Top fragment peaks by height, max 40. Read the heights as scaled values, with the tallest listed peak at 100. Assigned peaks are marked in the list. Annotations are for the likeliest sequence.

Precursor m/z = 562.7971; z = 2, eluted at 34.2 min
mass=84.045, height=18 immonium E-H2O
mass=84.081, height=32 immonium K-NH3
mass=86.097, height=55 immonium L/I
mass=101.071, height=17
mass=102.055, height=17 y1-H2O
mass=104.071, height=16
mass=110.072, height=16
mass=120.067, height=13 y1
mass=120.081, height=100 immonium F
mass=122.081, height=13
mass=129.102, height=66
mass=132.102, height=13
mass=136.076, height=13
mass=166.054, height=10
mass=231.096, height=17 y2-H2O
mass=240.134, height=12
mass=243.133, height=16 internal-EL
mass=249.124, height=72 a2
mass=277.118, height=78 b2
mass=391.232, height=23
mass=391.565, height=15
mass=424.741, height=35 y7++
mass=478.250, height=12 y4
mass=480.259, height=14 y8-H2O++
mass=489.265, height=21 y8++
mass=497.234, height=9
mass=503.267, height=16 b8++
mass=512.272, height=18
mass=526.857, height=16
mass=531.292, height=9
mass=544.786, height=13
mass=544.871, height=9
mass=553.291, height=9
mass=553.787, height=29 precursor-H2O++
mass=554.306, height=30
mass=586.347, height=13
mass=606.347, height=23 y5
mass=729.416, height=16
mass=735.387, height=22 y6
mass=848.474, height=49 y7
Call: FELEKKTET
How sure: 99%
Alternative assignments: none found
Molecular formula: C50H81N11O18
Matched intensity: 64%
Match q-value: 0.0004
Protein: Centrosomal protein of 55 kDa (CEP55, Q53EZ4)
Location: 203-211
Neutral mass: 1123.580 Da

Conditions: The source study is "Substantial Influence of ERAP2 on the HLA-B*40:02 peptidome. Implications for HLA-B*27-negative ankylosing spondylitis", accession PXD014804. The sample analysed here came from Homo sapiens. The study asks how the aminopeptidase ERAP2 shapes the peptide repertoire presented by HLA-B*40:02, an MHC class I allele linked to ankylosing spondylitis. HLA-B*40:02-bound peptides from wild-type and CRISPR ERAP2-knockout C1R-B*40:02 transfectant cells were compared by label-free quantitative LC-MS/MS, with three independent preparations per cell line. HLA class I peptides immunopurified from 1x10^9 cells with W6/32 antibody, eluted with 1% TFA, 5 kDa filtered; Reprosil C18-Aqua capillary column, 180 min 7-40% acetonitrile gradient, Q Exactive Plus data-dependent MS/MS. Experimental condition: strain: HMy2.C1R transfected with HLA-B*40:02; material: B lymphoblastoid cells; extract: HLA class I-bound peptides (W6/32 immunoaffinity, acid elution). No protease step here; the peptides were measured undigested. The data were collected using HCD fragmentation.